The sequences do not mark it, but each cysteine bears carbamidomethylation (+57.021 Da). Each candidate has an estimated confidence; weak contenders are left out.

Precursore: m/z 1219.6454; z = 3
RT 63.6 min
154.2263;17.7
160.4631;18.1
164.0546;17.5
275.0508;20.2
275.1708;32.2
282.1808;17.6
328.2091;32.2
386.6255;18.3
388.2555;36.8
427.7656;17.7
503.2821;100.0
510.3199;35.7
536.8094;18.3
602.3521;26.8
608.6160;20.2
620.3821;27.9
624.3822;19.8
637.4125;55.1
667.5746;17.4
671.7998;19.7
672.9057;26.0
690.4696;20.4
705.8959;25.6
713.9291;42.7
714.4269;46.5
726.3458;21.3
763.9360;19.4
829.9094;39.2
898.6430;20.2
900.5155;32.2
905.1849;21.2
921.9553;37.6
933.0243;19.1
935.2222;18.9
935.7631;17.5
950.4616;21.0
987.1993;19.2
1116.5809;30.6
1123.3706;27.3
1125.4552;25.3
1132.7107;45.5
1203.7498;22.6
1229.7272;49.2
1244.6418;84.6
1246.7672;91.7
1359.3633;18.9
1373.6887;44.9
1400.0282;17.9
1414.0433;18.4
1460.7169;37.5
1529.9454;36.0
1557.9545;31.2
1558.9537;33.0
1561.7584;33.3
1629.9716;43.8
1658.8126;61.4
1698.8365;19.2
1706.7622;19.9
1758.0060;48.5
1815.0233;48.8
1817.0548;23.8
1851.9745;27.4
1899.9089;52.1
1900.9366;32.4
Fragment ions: 275.17 -> y(2); 388.26 -> y(3); 503.28 -> y(4); 602.35 -> y(5); 900.52 -> y(8); 1116.58 -> y(10); 1244.64 -> y(12); 1373.69 -> y(13); 1460.72 -> y(14); 1561.76 -> y(15); 1658.81 -> y(16); 829.91 -> y(16)++; 921.96 -> y(18)++; 1899.91 -> y(19); 950.46 -> y(19)++; 328.21 -> b(2); 637.41 -> b(5); 510.32 -> b(9)++; 1132.71 -> b(10); 1246.77 -> b(11); 1557.95 -> b(14); 1758.01 -> b(16); 1815.02 -> b(17); 620.38 -> b(5)-NH3; 1229.73 -> b(11)-NH3; 713.93 -> b(13)-H2O++; 714.43 -> b(13)-NH3++; 1529.95 -> a(14); 282.18 -> int. LPA; 1558.95 -> b(14) isotope
Shortlist:
- (+43.01)-RKPVLPALTINPTIAEGPSPTSEGASEANLVDLQK 0.90
Molecular formula: C159H266N44O54; Precursor error: -7.6 ppm; Explained intensity: 64%; From protein: Dual specificity mitogen-activated protein kinase kinase 2 (MAP2K2, P36507); Protein positions: 5-39; Protein's organism: Homo sapiens; Order not shown by the fragments: R1-K2, P3-L5, P6-T9, P12-I14, A15-E16, P18-S19, G24-A25, S26-E27, A28-L30, Q34-K35

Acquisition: The material is from Homo sapiens. The enzyme used for digestion was trypsin. Acquired with HCD fragmentation.